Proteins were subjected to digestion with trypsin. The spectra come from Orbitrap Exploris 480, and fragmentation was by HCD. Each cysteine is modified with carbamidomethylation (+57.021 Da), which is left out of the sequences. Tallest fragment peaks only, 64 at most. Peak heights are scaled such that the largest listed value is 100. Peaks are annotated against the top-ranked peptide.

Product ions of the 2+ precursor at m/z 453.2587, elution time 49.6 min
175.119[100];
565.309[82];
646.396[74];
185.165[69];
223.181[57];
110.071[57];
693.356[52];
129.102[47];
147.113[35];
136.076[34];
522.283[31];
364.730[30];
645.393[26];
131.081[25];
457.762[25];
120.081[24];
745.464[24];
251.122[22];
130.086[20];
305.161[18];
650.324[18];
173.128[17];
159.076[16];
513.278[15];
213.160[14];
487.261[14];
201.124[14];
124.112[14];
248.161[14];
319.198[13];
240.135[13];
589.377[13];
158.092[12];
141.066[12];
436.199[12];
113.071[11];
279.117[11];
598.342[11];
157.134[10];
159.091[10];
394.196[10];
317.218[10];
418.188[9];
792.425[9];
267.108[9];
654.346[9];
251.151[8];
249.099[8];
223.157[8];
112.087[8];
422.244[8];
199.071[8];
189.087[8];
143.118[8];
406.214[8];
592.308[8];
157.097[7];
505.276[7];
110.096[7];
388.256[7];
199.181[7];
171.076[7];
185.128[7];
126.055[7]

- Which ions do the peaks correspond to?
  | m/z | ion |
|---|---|
| 147.113 | y1 |
| 248.161 | y2 |
| 319.198 | y3 |
| 505.276 | y4 |
| 592.308 | y5 |
| 693.356 | y6 |
| 792.425 | y7 |
| 213.160 | b2 |
| 129.102 | y1-H2O |
| 130.086 | y1-NH3 |
| 487.261 | y4-H2O |
| 185.165 | a2 |
| 159.091 | imm. W |

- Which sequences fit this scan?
  1. LVTSWATK (firm, 99%)

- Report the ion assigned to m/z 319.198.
  m/z 319.198 = y3; the last 3 residues (ATK), charge 1+.

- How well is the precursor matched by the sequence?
  The theoretical value, m/z 453.2582, yields a relative error of +1.1 ppm.

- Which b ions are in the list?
  b2.